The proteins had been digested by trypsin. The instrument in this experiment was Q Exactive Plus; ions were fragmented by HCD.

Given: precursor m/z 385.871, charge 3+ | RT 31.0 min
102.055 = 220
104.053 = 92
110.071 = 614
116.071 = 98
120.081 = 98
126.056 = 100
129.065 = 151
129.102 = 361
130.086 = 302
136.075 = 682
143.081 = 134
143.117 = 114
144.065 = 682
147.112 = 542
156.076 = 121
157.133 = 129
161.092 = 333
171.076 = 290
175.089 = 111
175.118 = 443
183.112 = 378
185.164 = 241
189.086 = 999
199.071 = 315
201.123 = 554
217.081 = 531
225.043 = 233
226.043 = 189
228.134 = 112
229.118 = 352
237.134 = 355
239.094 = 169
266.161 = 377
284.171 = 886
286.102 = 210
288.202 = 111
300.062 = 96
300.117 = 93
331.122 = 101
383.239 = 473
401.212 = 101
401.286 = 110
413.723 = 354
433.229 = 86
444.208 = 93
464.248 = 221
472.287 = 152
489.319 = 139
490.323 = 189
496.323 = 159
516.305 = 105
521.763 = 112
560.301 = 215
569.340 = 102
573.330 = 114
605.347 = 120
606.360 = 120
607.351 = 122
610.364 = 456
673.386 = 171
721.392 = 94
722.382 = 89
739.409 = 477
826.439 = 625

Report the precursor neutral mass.
Evaluating 3 × (m/z − 1.00728) gives 1154.591 Da.

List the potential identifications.
LDTSENIVHK (prob. 99%)

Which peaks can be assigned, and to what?
102.055 Imm-E, 110.071 Imm-H, 129.102 y1-18, 130.086 y1-17, 147.112 y1, 201.123 a2, 229.118 b2, 266.161 y2-18, 284.171 y2, 331.122 SEN internal, 383.239 y3, 413.723 y7(2+), 444.208 SENI internal, 464.248 y8(2+), 496.323 y4, 521.763 y9(2+), 610.364 y5, 721.392 y6-18, 722.382 y6-17, 739.409 y6, 826.439 y7

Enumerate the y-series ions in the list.
y1, y2, y3, y4, y5, y6, y7, y8 and y9.

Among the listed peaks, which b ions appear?
b2.